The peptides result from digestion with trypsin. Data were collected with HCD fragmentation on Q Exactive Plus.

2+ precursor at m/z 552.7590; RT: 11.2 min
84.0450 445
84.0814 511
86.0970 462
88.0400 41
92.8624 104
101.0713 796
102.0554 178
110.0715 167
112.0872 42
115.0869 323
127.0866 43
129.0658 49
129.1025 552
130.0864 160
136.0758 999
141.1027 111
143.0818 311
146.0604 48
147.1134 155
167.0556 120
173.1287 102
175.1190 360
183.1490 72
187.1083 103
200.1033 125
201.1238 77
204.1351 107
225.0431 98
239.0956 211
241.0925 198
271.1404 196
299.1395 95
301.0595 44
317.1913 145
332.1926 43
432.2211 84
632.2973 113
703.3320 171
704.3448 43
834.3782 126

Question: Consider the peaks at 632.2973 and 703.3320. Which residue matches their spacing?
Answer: gap=71.0347; residue=alanine (A); residue mass=71.0371

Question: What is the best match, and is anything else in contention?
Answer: AAQMAAEDAAR - confident, 99%

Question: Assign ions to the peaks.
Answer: 101.0713 (Imm-Q), 84.0450 (Imm-E-H2O), 175.1190 (y1), 115.0869 (a2), 143.0818 (b2), 271.1404 (b3), 102.0554 (Imm-E), 703.3320 (y7), 317.1913 (y3), 834.3782 (y8), 632.2973 (y6), 432.2211 (y4), 112.0872 (Imm-R-NH3), 88.0400 (Imm-D)

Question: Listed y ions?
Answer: y1, y3, y4, y6, y7 and y8.

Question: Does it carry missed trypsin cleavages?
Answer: Missed cleavages: none.

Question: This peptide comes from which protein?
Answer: Small ribosomal subunit protein uS11 (rpsK, A0A9W6LTI4, Methylocystis echinoides), residues 62 to 72 (other genes whose proteins hold it: 1).